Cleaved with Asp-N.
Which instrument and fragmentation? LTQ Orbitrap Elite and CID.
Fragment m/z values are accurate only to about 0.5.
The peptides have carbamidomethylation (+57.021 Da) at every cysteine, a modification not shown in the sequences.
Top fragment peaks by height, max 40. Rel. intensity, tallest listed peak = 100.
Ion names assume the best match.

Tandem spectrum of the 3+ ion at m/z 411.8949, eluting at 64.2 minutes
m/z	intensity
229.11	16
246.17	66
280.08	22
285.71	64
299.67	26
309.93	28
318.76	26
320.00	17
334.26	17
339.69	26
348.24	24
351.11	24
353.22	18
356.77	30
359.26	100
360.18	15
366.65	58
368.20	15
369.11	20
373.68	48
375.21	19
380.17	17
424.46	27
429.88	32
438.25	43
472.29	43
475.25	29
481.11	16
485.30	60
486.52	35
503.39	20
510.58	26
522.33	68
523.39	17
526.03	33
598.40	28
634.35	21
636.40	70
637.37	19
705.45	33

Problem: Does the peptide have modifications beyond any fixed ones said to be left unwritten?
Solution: No reportable modification.

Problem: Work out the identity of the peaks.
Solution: 246.17 [y2], 299.67 [b5 2+], 318.76 [y5 2+], 356.77 [b6 2+], 359.26 [y3], 360.18 [y3 13C], 368.20 [b3-H2O], 373.68 [y9 3+], 375.21 [y6 2+], 438.25 [b7 2+], 485.30 [b4], 522.33 [y4], 523.39 [y4 13C], 598.40 [b5], 636.40 [y5], 637.37 [y5 13C]

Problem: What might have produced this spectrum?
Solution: DNRVINYLAR (secure, 99%)

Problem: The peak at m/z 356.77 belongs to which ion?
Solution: At m/z 356.77: b6 2+, corresponding to the first 6 residues (DNRVIN), charge 2+.